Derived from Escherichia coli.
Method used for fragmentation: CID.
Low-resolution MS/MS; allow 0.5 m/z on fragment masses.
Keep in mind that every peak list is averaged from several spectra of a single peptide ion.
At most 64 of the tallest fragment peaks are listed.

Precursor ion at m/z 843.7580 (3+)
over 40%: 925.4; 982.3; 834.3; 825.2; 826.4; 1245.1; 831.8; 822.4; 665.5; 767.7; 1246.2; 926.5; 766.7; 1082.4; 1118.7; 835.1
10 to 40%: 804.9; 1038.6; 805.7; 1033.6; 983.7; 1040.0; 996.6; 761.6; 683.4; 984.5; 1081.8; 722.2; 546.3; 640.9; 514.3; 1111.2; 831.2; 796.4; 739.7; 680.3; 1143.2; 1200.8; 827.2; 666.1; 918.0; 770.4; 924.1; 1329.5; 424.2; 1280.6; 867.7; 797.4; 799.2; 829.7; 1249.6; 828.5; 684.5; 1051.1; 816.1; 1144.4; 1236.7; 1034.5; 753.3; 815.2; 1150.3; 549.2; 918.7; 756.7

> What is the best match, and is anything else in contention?
GGDHSILGAQDVVHFAELHGLNSR [confident, 99%]

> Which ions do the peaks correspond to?
  546.3 y5
  549.2 b6-H2O
  640.9 y11++
  680.3 b7
  683.4 y6
  684.5 y6 M+1
  767.7 b15++ or y21+++
  796.4 y7
  825.2 y23+++
  867.7 b17++
  924.1 b18++
  925.4 y8 or y17++
  982.3 y18++
  983.7 b19-H2O++
  996.6 y9
  1033.6 b11-H2O
  1038.6 y19++
  1082.4 y20++
  1236.7 y23++
  1249.6 b13
  1280.6 y11

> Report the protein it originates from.
Bifunctional uridylyltransferase/uridylyl-removing enzyme (glnD, P27249), residues 521 to 544.